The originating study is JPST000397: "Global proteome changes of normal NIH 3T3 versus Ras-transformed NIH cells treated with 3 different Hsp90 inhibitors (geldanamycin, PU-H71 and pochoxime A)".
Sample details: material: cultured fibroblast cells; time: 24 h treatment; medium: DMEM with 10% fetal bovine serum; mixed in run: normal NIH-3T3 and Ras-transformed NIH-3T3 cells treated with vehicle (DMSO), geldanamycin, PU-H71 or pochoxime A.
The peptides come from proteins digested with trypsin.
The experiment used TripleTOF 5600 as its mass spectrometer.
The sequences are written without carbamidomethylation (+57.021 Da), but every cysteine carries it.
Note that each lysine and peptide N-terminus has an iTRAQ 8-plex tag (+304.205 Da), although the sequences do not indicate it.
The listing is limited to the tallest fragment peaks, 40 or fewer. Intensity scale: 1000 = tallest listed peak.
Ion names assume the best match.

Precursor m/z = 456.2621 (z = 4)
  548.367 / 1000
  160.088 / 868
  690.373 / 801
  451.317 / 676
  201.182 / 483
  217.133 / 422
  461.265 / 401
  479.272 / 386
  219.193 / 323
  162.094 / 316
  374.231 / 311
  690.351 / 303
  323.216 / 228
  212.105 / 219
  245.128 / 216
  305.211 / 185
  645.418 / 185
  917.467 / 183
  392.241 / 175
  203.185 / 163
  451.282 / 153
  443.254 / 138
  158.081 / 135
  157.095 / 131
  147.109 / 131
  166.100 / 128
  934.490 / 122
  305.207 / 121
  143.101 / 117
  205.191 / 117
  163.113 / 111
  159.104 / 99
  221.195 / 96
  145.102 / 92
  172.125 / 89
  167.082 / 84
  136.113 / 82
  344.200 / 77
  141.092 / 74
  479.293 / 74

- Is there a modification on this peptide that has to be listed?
  No, nothing to report.

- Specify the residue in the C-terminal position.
  Lysine (K)

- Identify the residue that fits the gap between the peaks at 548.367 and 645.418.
  The spacing of 97.051 matches proline (P), whose residue mass is 97.053.

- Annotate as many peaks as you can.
  y1 = 451.317, y2 = 548.367, y3 = 645.418, y3++ = 323.216, b1 = 392.241, b2 = 479.272, b4 = 690.373, b6 = 934.490, b2-H2O = 461.265, b6-NH3 = 917.467, a2 = 451.282, internal-VG = 157.095, internal-PF-CO = 217.133, internal-PF = 245.128, cleaved tag = 305.211

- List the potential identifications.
  1) SSPNPFVGSPPK (very strong)

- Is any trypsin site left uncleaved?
  No missed cleavages.

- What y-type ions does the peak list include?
  y1, y2 and y3.